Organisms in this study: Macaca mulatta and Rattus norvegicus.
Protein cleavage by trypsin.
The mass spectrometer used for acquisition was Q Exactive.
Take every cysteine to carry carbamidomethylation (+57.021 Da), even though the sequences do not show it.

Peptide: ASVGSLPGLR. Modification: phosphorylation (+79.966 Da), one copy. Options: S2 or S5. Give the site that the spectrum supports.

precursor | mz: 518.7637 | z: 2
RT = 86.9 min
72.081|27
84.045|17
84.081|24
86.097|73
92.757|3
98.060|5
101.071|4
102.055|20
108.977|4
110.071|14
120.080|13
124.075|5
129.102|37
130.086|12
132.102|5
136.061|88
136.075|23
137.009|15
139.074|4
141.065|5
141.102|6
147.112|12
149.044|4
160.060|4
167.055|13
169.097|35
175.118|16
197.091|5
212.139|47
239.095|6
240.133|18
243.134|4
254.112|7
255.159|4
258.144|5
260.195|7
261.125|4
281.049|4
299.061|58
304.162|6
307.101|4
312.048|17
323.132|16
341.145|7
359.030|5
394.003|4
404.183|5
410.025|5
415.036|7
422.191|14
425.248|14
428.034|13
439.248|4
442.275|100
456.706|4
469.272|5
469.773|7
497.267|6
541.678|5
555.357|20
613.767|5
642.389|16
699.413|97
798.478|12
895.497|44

With the modification on S2 there is a fit to y(6) at 642.389, y(7) at 699.413 and y(8) at 798.478; with it on S5 there is not. Localized to S2: AS(ph)VGSLPGLR.

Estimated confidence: confident, 99%
Fragment matches: y(1) (175.118), y(4) (442.275), y(5) (555.357), y(6) (642.389), y(7) (699.413), y(8) (798.478), y(4)-NH3 (425.248), b(2)-H3PO4 (141.065), b(3)-H3PO4 (240.133), b(6)-H3PO4 (497.267), precursor-H3PO4++ (469.773), GSL internal (258.144), imm(V) (72.081), imm(L/I) (86.097)